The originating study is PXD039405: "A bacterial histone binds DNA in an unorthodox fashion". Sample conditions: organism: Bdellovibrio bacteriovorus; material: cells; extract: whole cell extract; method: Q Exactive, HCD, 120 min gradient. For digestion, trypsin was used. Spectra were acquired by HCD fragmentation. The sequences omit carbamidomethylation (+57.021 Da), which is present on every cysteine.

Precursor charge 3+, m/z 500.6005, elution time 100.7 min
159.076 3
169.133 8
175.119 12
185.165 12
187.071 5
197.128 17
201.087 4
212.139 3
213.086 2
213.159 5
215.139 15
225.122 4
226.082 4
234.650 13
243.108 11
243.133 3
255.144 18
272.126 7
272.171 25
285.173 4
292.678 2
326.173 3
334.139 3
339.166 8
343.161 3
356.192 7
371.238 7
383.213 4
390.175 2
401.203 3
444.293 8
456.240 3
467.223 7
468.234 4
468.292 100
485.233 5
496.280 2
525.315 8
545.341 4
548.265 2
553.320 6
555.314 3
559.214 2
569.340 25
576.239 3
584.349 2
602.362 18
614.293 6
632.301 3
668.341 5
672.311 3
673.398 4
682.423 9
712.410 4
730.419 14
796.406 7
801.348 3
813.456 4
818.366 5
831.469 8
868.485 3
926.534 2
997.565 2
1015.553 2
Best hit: EINQFGEITPVPR
Confidence: 99%
Mods: none | Theoretical neutral mass: 1498.7780 Da | Bond coverage: 9 of 12 | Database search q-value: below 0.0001 | Measured neutral mass: 1498.780 Da
Labelled peaks: [(159.076, "int GE-CO"), (169.133, "int PV-CO"), (175.119, "y1"), (187.071, "int GE"), (197.128, "int PV"), (215.139, "a2"), (225.122, "b2-H2O"), (234.650, "y4(2+)"), (243.108, "int NQ"), (243.133, "b2"), (255.144, "y2-NH3"), (272.171, "y2"), (285.173, "y5(2+)"), (334.139, "int FGE"), (339.166, "b3-H2O"), (356.192, "int INQ"), (371.238, "y3"), (390.175, "int NQF"), (401.203, "int GEIT"), (467.223, "b4-H2O"), (468.292, "y4"), (485.233, "b4"), (569.340, "y5"), (614.293, "b5-H2O"), (632.301, "b5"), (682.423, "y6"), (818.366, "b7"), (868.485, "y8"), (1015.553, "y9")]
Likely interfering peptide: LVAEAALTGAGTGVIR (3+, m/z 500.29): b2 213.159, y4 444.293, y5 545.341, b6 555.314, y6 602.362, y7 673.398, y8 730.419, y9 831.469